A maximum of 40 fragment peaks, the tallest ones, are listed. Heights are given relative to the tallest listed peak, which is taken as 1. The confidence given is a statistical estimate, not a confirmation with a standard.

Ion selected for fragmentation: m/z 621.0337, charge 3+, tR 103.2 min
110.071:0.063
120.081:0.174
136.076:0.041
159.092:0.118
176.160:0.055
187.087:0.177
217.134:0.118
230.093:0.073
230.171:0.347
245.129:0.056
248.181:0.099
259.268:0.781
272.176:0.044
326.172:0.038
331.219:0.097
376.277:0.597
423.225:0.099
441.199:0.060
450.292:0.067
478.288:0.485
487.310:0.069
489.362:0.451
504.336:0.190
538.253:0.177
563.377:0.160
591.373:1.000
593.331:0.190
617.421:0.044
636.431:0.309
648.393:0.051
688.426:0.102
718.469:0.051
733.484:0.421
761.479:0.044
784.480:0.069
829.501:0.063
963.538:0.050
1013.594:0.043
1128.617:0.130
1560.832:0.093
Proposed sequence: [+229.1629]-TFLPPLDDPFLK[+229.1629]
Est. probability: 0.99
Mods: a TMT 6/10/11-plex tag on the N-terminus and a TMT 6/10/11-plex tag on K12
Molecular formula: C85[13C]8H143N15[15N]2O22
Precursor error: -0.5 ppm
Share of listed intensity explained: 68%
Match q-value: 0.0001
Taxon: Bacillus subtilis
Measured neutral mass: 1860.079 Da
Order not shown by the fragments: P5-L6
Ions assigned: 120.08 -> imm(F), 217.13 -> internal PF-CO, 230.17 -> whole tag, 245.13 -> internal PF, 326.17 -> internal PLD, 331.22 -> b1+, 376.28 -> y1+, 423.23 -> internal PPLD, 441.20 -> internal PLDD, 450.29 -> a2+, 478.29 -> b2+, 489.36 -> y2+, 538.25 -> internal PPLDD, 563.38 -> a3+, 591.37 -> b3+, 636.43 -> y3+, 688.43 -> b4+, 733.48 -> y4+, 963.54 -> y6+, 1013.59 -> b7+, 1128.62 -> b8+

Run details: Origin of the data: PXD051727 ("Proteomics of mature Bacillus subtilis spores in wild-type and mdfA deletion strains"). Species: Bacillus subtilis PY79. Sample conditions: strain: PY79; material: mature spores; extract: high pH reversed-phase peptide fraction; fraction: 6. Digestion enzyme: trypsin. For these measurements the instrument was Orbitrap Fusion.